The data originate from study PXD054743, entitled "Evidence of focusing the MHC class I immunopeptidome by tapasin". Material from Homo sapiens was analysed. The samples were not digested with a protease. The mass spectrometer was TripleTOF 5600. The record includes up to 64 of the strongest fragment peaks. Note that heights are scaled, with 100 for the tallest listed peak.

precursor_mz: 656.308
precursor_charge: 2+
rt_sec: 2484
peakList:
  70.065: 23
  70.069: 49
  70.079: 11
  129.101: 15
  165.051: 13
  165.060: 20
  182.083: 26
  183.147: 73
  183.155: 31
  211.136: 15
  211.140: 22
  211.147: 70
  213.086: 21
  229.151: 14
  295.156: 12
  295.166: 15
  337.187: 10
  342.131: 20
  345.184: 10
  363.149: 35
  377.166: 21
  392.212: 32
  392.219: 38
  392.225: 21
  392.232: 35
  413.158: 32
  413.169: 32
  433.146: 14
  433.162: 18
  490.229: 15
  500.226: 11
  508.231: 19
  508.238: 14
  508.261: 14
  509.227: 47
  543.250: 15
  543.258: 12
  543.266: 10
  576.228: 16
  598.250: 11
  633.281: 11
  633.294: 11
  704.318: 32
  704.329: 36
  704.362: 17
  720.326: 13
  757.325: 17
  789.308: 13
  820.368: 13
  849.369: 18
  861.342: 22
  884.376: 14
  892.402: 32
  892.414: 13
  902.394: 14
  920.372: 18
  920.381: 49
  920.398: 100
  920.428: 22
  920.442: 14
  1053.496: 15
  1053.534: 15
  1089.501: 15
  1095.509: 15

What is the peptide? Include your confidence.
SEKYPDEAPLY
Assignment confidence: secure, 99%

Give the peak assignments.
920.398 = b8 | 509.227 = b9 2+ | 392.219 = y3 | 413.169 = int. PDEA | 892.402 = a8 | 182.083 = y1 | 70.065 = P immonium | 342.131 = int. PDE | 849.369 = b7 | 295.166 = y2 | 1095.509 = y9 | 490.229 = b4-H2O | 508.238 = b4 | 902.394 = b8-H2O | 720.326 = b6 | 500.226 = b9-H2O 2+ | 345.184 = b3

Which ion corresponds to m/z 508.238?
m/z: 508.238 | Ion: b4 | Description: the first 4 residues (SEKY), charge 1+

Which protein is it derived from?
RWD domain-containing protein 1 (RWDD1, Q9H446), residues 57 to 67.